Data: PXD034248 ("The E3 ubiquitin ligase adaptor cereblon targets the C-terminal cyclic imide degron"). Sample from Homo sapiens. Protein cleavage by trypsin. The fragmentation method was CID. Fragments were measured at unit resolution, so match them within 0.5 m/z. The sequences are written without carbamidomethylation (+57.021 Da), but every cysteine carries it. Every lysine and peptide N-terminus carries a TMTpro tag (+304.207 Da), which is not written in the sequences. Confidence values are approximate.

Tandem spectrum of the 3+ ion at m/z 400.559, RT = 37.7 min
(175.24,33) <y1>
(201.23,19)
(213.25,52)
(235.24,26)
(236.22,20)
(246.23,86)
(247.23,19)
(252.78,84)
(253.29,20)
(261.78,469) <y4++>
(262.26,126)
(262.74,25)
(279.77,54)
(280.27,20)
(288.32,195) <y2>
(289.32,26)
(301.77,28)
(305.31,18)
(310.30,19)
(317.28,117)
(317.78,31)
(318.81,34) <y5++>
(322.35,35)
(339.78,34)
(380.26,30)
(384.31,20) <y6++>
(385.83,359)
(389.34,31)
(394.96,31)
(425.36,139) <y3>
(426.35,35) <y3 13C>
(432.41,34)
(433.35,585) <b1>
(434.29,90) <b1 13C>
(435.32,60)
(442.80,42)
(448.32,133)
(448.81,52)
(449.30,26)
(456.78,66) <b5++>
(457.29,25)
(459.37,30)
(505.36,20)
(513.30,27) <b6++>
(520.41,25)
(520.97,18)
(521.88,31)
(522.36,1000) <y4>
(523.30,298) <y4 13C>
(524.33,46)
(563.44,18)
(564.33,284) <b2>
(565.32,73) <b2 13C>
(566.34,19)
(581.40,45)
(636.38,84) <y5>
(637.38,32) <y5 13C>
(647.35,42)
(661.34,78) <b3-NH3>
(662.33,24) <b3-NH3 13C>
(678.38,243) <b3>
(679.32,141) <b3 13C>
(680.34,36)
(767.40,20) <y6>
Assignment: QMNPHIR
Certainty: confident, 99%
PTMs: only the fixed ones
Molecular formula: C45[13C]7H87N15[15N]2O13S
Explained intensity: 66%
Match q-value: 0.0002
Source protein: Ubiquitin-like modifier-activating enzyme 1 (UBA1, P22314)
Location: 538-544
Measured neutral mass: 1198.655 Da